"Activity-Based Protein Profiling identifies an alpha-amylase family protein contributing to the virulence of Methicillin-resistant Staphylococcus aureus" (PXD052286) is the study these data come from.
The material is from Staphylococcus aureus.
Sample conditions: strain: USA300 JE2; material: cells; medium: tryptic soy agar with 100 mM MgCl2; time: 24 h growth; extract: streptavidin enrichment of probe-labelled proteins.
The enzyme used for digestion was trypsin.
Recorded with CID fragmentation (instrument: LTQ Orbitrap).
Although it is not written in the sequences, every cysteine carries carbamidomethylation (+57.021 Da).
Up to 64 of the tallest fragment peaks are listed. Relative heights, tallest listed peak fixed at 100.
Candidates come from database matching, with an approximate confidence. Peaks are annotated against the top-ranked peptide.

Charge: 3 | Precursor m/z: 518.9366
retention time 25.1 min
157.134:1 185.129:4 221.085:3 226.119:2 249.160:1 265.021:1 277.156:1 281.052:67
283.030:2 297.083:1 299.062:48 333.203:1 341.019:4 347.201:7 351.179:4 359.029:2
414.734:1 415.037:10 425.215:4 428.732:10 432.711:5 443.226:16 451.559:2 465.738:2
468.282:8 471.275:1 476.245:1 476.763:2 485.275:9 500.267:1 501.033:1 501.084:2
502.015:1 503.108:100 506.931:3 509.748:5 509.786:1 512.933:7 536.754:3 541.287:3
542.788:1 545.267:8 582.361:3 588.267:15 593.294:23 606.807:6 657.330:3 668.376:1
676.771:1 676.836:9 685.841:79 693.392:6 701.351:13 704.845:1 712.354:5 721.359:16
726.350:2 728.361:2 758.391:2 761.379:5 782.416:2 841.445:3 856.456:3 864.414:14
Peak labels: 157.134 is a2, 185.129 is b2, 476.763 is y9^2+, 512.933 is p-H2O^3+, 541.287 is y10^2+, 606.807 is y11^2+, 657.330 is y12^2+, 668.376 is y6, 676.836 is y13-H2O^2+, 685.841 is y13^2+, 704.845 is b14^2+, 712.354 is y14-H2O^2+, 721.359 is y14^2+, 782.416 is y7
Proposed sequence: LAGTMEGLNGDVIHK, confident
PTMs: none | Formula: C66H111N19O22S | Mass error: +0.5 ppm | Matched intensity: 24% | Cleavages seen: 9 of 14 | From protein: S-ribosylhomocysteine lyase (luxS, P65329) | Position in protein: 23-37 | Species: Staphylococcus aureus | Stretches of unproven order: G7-L8, G10-H14